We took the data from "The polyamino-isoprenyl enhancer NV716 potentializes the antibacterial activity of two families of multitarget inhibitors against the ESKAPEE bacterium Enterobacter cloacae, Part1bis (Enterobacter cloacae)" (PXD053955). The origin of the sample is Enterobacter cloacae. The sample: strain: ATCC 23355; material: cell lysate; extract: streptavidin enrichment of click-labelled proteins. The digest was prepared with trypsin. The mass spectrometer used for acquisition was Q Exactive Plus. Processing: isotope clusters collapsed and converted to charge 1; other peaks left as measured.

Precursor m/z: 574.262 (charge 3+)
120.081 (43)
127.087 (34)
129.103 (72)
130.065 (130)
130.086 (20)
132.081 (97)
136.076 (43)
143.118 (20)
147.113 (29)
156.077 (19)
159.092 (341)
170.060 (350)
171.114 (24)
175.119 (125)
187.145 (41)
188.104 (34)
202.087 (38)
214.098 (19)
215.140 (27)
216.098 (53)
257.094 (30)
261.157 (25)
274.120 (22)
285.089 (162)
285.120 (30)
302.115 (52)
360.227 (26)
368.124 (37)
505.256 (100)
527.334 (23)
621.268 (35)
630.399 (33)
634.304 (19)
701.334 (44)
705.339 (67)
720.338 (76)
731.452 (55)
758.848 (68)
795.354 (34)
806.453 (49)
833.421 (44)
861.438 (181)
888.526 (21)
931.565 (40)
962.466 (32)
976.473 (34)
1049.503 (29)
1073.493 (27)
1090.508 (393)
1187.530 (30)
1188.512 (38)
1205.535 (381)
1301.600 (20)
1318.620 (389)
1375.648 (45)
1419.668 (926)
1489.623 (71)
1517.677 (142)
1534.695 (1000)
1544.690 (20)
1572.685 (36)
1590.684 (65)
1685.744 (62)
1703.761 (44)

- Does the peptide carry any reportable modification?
  Yes, record carbamidomethylation on C12.

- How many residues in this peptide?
  It contains 14 residues.

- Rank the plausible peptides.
  WDTLDNDRAEGC[Carbamidomethyl]IR
Reliability: 0.99

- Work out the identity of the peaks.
  1534.70 y13+, 1419.67 y12+, 1090.51 y9+, 1318.62 y11+, 1205.54 y10+, 159.09 immonium W, 861.44 y7+, 1517.68 y13-NH3+, 175.12 y1+, 505.26 y4+, 758.85 y13-H2O++, 705.34 y6+, 302.12 b2+, 701.33 y12-H2O++, 187.15 int(TL-CO), 1188.51 y10-NH3+, 976.47 y8+, 1187.53 y10-H2O+, 215.14 int(TL), 274.12 a2+, 1301.60 y11-NH3+, 634.30 y5+

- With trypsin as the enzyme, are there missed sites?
  1, namely after R8.

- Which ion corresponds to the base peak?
  Assignment for m/z 1534.695: y13+, i.e. the last 13 residues (DTLDNDRAEGCIR), charge 1+.

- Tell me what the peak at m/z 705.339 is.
  Identity of m/z 705.339: y6+ - the last 6 residues (AEGCIR), charge 1+.

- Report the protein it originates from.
  Dihydroxy-acid dehydratase (ilvD, A0A7H8UBK4), residues 397 to 410.